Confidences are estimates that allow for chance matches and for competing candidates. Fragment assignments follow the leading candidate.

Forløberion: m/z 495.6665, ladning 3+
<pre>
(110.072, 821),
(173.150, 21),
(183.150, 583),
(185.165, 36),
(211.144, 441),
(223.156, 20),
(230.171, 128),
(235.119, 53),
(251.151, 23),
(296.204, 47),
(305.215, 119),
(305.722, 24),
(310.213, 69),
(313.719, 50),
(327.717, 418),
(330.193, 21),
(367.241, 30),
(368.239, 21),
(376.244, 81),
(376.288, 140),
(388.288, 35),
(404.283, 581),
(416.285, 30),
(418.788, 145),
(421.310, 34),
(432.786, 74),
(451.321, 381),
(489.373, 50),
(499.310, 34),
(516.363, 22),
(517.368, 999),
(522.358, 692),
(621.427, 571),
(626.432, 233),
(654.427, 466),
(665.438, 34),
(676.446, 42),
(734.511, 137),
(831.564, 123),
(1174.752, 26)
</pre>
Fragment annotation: 451.321 (y1 +K[TMTpro]) | 522.358 (y2 +A) | 621.427 (y3 +V) | 734.511 (y4 +L) | 831.564 (y5 +P) | 416.285 (y5^2) | 404.283 (b1 +[TMTpro]-V) | 517.368 (b2 +L) | 654.427 (b3 +H) | 327.717 (b3^2) | 376.244 (b4^2 +P) | 432.786 (b5^2 +L) | 367.241 (b4-H2O^2) | 376.288 (a1) | 489.373 (a2) | 626.432 (a3) | 183.150 (internal PL-CO) | 211.144 (internal PL) | 223.156 (internal LH-CO) | 235.119 (internal HP) | 251.151 (internal LH) | 310.213 (internal PLV) | 110.072 (H immonium) | 305.215 (intact tag)
Match: [TMTpro]-VLHPLVAK[TMTpro]
P(correct): 99%
Mods: a TMTpro tag on the N-terminus and a TMTpro tag on K8; Monoisotopic mass: 1483.9736 Da; Matched intensity: 91%; Bond coverage: 7 of 7; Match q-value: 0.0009; Source protein: Alpha-aminoadipic semialdehyde synthase, mitochondrial (AASS, Q9UDR5); Organism: Homo sapiens; Precursor neutral mass: 1483.978 Da; Termini: one end was not made by the enzyme; Order taken from the database: none

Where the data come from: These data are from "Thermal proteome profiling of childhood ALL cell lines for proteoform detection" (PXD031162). The specimen is from Homo sapiens. Conditions of this sample: material: cells; health: childhood B cell precursor acute lymphoblastic leukemia; extract: soluble protein after heat treatment; fraction: 57. Proteins were proteolysed with trypsin. Recorded with HCD fragmentation (instrument: Q Exactive HF).